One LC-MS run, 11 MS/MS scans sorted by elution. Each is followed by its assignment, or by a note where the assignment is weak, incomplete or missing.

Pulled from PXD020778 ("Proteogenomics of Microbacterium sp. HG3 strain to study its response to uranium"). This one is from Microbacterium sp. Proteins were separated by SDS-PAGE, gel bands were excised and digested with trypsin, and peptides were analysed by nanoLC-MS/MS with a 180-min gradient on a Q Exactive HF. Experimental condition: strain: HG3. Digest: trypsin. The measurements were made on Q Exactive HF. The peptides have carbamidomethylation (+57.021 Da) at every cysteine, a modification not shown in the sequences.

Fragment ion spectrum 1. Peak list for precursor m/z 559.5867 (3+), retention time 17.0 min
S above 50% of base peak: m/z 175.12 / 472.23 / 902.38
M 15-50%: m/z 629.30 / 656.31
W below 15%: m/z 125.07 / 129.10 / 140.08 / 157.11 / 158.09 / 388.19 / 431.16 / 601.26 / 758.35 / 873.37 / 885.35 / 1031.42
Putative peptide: RWEPSMDEAERDR - 0.90
Assigned peaks: 157.11 [y1-H2O]; 158.09 [y1-NH3]; 175.12 [y1]; 388.19 [y6++]; 431.16 [internal PSMD]; 472.23 [b3]; 629.30 [y5-NH3]; 656.31 [b5]; 873.37 [y7-NH3]; 885.35 [b7-NH3]; 902.38 [b7]; 1031.42 [b8]

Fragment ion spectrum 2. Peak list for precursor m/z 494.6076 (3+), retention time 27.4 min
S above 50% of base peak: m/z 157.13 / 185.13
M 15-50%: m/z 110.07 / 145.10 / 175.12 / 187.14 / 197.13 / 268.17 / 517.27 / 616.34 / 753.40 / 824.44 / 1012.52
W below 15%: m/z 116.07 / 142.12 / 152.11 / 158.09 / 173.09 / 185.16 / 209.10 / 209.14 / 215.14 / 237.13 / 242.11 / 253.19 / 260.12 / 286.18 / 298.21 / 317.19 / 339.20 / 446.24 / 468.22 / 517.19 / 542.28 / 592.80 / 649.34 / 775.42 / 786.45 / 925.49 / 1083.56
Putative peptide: LALTASTAHVAEAAR - 0.99
Assigned peaks: 110.07 [H immonium]; 145.10 [internal TA-CO]; 157.13 [a2]; 158.09 [y1-NH3]; 173.09 [internal TA]; 175.12 [y1]; 185.13 [b2]; 187.14 [internal LT-CO]; 197.13 [internal LT-H2O]; 209.10 [internal AH]; 209.14 [internal HV-CO]; 215.14 [internal LT]; 237.13 [internal HV]; 242.11 [internal TAS-H2O]; 260.12 [internal TAS]; 268.17 [internal ALT-H2O]; 286.18 [internal ALT]; 298.21 [b3]; 317.19 [y3]; 446.24 [y4]; 517.27 [y5]; 542.28 [y11++]; 592.80 [y12++]; 616.34 [y6]; 649.34 [y13++]; 753.40 [y7]; 824.44 [y8]; 925.49 [y9]; 1012.52 [y10]; 1083.56 [y11]

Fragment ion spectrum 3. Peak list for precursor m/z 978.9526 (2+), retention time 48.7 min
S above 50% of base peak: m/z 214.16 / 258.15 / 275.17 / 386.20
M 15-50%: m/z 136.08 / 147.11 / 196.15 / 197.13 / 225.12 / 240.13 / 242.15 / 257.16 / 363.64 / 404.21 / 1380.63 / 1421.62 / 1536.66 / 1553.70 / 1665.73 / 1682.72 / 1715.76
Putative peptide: QLGYDNFDRDLTDEQK - 0.90
Assigned peaks: 136.08 [Y immonium]; 147.11 [y1]; 214.16 [a2]; 225.12 [b2-NH3]; 242.15 [b2]; 257.16 [y2-H2O]; 258.15 [y2-NH3]; 275.17 [y2]; 386.20 [y3-H2O]; 404.21 [y3]; 1380.63 [y11]; 1421.62 [b12-NH3]; 1536.66 [b13-NH3]; 1553.70 [b13]; 1665.73 [b14-NH3]; 1682.72 [b14]; 1715.76 [y14]

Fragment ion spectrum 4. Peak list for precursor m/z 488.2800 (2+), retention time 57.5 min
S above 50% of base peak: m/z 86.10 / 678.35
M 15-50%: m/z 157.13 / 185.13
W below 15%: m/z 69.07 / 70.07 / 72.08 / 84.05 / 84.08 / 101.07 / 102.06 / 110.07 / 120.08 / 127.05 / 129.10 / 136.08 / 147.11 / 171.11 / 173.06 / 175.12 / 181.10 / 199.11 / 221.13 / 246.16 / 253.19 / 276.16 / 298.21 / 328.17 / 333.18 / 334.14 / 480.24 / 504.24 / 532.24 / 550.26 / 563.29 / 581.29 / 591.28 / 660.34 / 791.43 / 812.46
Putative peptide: ALIPTFGEK - 0.99
Assigned peaks: 70.07 [P immonium]; 84.05 [E-H2O immonium]; 84.08 [K-NH3 immonium]; 86.10 [L/I immonium]; 102.06 [E immonium]; 120.08 [F immonium]; 129.10 [y1-H2O]; 147.11 [y1]; 157.13 [a2]; 171.11 [internal PT-CO]; 181.10 [internal PT-H2O]; 185.13 [b2]; 199.11 [internal PT]; 276.16 [y2]; 298.21 [b3]; 333.18 [y3]; 334.14 [internal FGE]; 480.24 [y4]; 532.24 [internal PTFGE]; 563.29 [y5-H2O]; 581.29 [y5]; 660.34 [y6-H2O]; 678.35 [y6]; 791.43 [y7]

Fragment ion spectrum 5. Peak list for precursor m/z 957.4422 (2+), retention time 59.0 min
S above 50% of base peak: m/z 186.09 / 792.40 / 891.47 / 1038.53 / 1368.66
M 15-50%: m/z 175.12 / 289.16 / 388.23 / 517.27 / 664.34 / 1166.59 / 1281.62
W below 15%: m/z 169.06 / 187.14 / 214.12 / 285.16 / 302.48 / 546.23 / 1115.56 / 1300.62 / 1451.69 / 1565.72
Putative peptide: ANVNM[Oxidation]SDQFVQFEVNR - 0.99
Assigned peaks: 169.06 [b2-NH3]; 175.12 [y1]; 186.09 [b2]; 214.12 [internal NV]; 285.16 [b3]; 289.16 [y2]; 388.23 [y3]; 517.27 [y4]; 546.23 [b5]; 664.34 [y5]; 792.40 [y6]; 891.47 [y7]; 1038.53 [y8]; 1166.59 [y9]; 1281.62 [y10]; 1368.66 [y11]; 1451.69 [y12-CH4SO]

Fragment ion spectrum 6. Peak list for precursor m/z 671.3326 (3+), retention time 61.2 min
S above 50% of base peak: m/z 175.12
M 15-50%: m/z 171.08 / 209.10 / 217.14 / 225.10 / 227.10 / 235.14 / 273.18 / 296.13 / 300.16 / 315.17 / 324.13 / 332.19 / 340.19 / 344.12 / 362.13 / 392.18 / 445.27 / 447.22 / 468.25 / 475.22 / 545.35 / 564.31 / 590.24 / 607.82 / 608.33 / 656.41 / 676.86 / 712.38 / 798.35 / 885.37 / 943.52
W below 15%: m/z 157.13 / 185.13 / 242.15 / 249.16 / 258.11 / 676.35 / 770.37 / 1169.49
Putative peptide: [Gln->pyro-Glu]-QSYLDAHSPEGLADTLRR - 0.90
Assigned peaks: 157.13 [internal LA-CO]; 171.08 [a2]; 175.12 [y1]; 185.13 [internal LA]; 209.10 [internal AH]; 225.10 [internal HS]; 227.10 [internal PE]; 242.15 [internal GLA]; 273.18 [y4++]; 296.13 [internal AHS]; 300.16 [internal LDA]; 324.13 [internal DAH]; 344.12 [b3-H2O]; 362.13 [b3]; 392.18 [internal YLD]; 447.22 [a4]; 468.25 [internal PEGLA]; 475.22 [b4]; 545.35 [y4]; 564.31 [y10++]; 590.24 [b5]; 607.82 [y11++]; 676.35 [y12++]; 798.35 [b7]; 885.37 [b8]

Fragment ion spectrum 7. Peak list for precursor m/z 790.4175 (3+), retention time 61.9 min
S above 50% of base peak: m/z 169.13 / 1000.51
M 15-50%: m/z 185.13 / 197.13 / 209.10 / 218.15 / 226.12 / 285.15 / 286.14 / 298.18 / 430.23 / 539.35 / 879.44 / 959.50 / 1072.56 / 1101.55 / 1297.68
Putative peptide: TADKLGEIMLPVTPQQTAEAQK - 0.60
Assigned peaks: 169.13 [internal PV-CO]; 197.13 [internal PV]; 226.12 [internal PQ]; 285.15 [b6-NH3++]; 298.18 [internal PVT]; 959.50 [b9]; 1000.51 [y9]; 1072.56 [b10]; 1101.55 [y10]; 1297.68 [y12]

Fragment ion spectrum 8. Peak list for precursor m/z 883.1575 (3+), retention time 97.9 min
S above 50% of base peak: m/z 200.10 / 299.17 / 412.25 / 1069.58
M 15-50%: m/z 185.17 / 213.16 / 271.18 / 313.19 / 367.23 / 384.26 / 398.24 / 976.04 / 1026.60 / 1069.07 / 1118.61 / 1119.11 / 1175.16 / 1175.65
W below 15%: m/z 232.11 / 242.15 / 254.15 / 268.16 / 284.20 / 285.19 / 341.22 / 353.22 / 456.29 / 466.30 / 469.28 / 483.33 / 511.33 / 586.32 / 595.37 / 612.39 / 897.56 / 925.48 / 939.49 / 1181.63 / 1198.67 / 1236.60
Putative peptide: GAAVLVGEPGSWLLVGDETAIPAIRR - 0.90
Assigned peaks: 185.17 [internal VL-CO]; 200.10 [b3]; 213.16 [internal VL]; 242.15 [internal AAV]; 271.18 [a4]; 284.20 [internal AVL]; 299.17 [b4]; 353.22 [internal AIPA]; 384.26 [a5]; 412.25 [b5]; 483.33 [a6]; 511.33 [b6]; 595.37 [y5-NH3]; 612.39 [y5]; 897.56 [y8]; 976.04 [y18++]; 1026.60 [y9]; 1069.07 [y20++]; 1069.58 [y20++ iso1]; 1118.61 [y21++]; 1119.11 [y21++ iso1]; 1175.16 [y22++]; 1175.65 [y22++ iso1]; 1181.63 [y11-NH3]; 1198.67 [y11]

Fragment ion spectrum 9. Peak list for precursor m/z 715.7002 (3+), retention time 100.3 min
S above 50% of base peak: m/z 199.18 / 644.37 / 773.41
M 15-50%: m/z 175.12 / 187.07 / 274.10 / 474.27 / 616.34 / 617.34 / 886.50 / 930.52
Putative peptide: QPGEYGADSIQILEGLEAVR - 0.90
Assigned peaks: 175.12 [y1]; 187.07 [internal GE]; 274.10 [internal ADS]; 474.27 [y4]; 644.37 [y6]; 773.41 [y7]; 886.50 [y8]

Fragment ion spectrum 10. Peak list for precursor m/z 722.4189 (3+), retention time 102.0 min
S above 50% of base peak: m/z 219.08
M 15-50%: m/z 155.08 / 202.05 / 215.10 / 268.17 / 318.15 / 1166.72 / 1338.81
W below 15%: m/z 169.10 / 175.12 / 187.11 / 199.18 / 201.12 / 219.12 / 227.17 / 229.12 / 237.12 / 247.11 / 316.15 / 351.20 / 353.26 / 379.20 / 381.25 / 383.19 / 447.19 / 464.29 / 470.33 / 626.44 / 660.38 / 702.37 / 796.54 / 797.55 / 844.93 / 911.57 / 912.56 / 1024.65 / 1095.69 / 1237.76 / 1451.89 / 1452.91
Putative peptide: AM[Oxidation]VEPGLITAAALDAVRPLIK - 0.99
Assigned peaks: 155.08 [b2-CH4SO]; 199.18 [internal LI-CO]; 201.12 [internal VE-CO]; 219.08 [b2]; 219.12 [internal M[Oxidation]V-CO]; 227.17 [internal LI]; 229.12 [internal VE]; 247.11 [internal M[Oxidation]V]; 268.17 [internal PGL]; 318.15 [b3]; 381.25 [internal PGLI]; 383.19 [b4-CH4SO]; 447.19 [b4]; 470.33 [y4]; 626.44 [y5]; 796.54 [y7]; 911.57 [y8]; 1024.65 [y9]; 1095.69 [y10]; 1166.72 [y11]; 1237.76 [y12]; 1338.81 [y13]; 1451.89 [y14]; 1452.91 [y14 iso1]

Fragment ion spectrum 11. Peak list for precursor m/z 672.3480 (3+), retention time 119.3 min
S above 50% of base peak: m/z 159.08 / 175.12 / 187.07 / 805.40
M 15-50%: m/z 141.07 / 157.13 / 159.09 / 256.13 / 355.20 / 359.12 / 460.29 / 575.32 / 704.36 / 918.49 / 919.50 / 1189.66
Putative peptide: DAGDPSAVITGILTEDATLR - 0.90
Assigned peaks: 159.08 [a2]; 175.12 [y1]; 187.07 [b2]; 256.13 [internal PSA]; 355.20 [internal PSAV]; 359.12 [b4]; 460.29 [y4]; 575.32 [y5]; 704.36 [y6]; 805.40 [y7]; 918.49 [y8]